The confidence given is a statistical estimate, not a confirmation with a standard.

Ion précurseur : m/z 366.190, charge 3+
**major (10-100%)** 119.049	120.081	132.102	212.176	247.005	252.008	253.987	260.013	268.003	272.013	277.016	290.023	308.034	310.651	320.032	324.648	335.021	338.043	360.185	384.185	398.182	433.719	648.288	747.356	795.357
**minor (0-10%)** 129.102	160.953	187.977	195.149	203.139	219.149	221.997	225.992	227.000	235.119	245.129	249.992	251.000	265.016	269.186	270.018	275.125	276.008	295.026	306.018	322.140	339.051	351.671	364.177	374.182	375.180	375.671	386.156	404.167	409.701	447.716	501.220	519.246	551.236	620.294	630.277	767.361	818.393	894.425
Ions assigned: 120.081 imm. F | 132.102 y1 | 203.139 y2 | 245.129 b2 | 324.648 b5++ | 360.185 precursor-H2O+++ | 364.177 b3-H2O | 386.156 HHE-H2O internal | 398.182 b6++ | 404.167 HHE internal | 447.716 b7++ | 501.220 PHHE internal | 519.246 b4 | 551.236 HHEF internal | 620.294 a5 | 630.277 b5-H2O | 648.288 b5 | 747.356 PHHEFV internal | 767.361 a6 | 795.357 b6 | 894.425 b7
Hits: {"FPHHEFVAL": "almost certain"}
Observed mass: 1095.548 Da

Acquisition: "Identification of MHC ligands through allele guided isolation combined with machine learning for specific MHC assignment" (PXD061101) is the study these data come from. The biological source of the sample is Homo sapiens. W6/32 immunoprecipitation of MHC class I from CHAPS lysates, TFA elution, split onto C18 Sep-Pak with 5/20/35/50% ACN or sequential elution, C18 desalting; nanoLC (EASY-nLC 1200, C18-AQ, 44 min) on Orbitrap Exploris 480 / Q Exactive, DDA. The sample: strain: LP-1; material: cell line MHC class I immunopeptides; extract: 35% acetonitrile C18 elution. Keep in mind that nobody digested this sample with a protease before measuring it. Fragmentation was done with HCD.